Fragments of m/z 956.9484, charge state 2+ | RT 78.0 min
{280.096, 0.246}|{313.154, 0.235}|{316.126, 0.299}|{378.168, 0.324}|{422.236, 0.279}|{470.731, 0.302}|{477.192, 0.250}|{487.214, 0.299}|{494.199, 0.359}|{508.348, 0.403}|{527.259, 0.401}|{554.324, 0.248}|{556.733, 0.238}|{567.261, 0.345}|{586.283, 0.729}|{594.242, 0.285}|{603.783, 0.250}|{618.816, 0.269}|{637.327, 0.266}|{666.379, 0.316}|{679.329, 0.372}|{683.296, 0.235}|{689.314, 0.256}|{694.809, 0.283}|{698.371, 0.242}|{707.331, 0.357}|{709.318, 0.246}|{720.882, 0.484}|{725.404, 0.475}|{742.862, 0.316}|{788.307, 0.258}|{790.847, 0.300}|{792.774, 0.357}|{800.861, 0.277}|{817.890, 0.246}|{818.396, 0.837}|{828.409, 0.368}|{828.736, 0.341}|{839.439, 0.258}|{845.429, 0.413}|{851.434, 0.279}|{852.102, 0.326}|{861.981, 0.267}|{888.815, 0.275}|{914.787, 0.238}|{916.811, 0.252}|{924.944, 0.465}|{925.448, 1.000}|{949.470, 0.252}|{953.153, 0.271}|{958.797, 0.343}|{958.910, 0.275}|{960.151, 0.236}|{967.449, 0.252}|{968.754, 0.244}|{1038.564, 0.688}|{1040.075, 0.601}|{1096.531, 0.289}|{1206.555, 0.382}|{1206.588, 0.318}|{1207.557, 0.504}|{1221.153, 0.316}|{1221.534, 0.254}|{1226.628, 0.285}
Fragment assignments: 698.371 [y5] | 845.429 [y6] | 1206.555 [y9] | 603.783 [y9++] | 817.890 [y13++] | 378.168 [b3] | 594.242 [b5] | 707.331 [b6] | 790.847 [b13++] | 567.261 [y4-H2O] | 828.409 [y6-NH3] | 689.314 [b6-H2O] | 679.329 [a6] | 924.944 [p-CH4SO++] | 925.448 [p-CH4SO++ iso1] | 1207.557 [y9 iso1]
Candidate: YDVDTLDM[Oxidation]VFLDHWK, secure
Chemical formula: C88H125N19O27S
Calculated monoisotopic mass: 1911.8713 Da
Error: +5.7 ppm
Explained intensity: 28%
Bonds covered: 7 of 14
Organism: Homo sapiens

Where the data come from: Sample organism: Homo sapiens. Experimental condition: material: esophagogastric junction tissue. Digestion protease: trypsin. Instrument for these spectra: autoflex.